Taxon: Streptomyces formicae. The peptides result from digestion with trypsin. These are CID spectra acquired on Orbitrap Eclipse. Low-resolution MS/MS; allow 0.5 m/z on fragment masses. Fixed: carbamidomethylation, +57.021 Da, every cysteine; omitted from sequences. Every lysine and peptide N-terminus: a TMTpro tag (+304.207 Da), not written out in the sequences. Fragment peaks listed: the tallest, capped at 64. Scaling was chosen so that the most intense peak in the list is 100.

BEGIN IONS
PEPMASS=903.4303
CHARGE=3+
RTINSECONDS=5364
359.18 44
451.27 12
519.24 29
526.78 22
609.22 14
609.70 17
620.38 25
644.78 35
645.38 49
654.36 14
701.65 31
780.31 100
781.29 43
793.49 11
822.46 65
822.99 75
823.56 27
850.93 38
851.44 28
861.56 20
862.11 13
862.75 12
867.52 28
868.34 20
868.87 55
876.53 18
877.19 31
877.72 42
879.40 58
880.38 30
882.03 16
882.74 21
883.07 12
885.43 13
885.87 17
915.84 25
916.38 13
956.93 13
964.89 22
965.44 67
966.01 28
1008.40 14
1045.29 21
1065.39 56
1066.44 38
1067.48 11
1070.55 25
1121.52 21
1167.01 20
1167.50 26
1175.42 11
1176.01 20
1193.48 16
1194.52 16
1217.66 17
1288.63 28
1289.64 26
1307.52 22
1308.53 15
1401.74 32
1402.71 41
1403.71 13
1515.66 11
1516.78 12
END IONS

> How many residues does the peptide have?
21 residues.

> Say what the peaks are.
359.18 y3+ +PSR; 519.24 y4+ +C; 620.38 y5+ +T; 780.31 y6+ +C; 879.40 y7+ +V; 1008.40 y8+ +E; 1065.39 y9+ +G; 1193.48 y10+ +Q; 1307.52 y11+ +N; 654.36 y11++; 1167.50 y20++; 1070.55 b7+; 1217.66 b8+ +F; 1288.63 b9+ +A; 1401.74 b10+ +L; 701.65 b10++; 1515.66 b11+ +N; 850.93 b13++ +QG; 965.44 b15++ +EV; 1045.29 b16++ +C; 1176.01 b18++ +TC; 822.46 b5+ or b12++; 781.29 y6+ isotope; 880.38 y7+ isotope; 1066.44 y9+ isotope; 1289.64 b9+ isotope; 1308.53 y11+ isotope; 1516.78 b11+ isotope

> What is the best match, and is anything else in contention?
ALEGFTM[+15.9949]FALNQGEVCTCPSR, probability 99%

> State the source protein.
Aldehyde dehydrogenase (KY5_0560, A0A291Q245), residues 287 to 307; number of other genes with the same peptide: 1.

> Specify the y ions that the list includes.
y3, y4, y5, y6, y7, y8, y9, y10, y11 and y20.

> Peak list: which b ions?
b7, b8, b9, b10, b11, b13, b15, b16 and b18.

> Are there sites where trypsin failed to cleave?
No site was missed.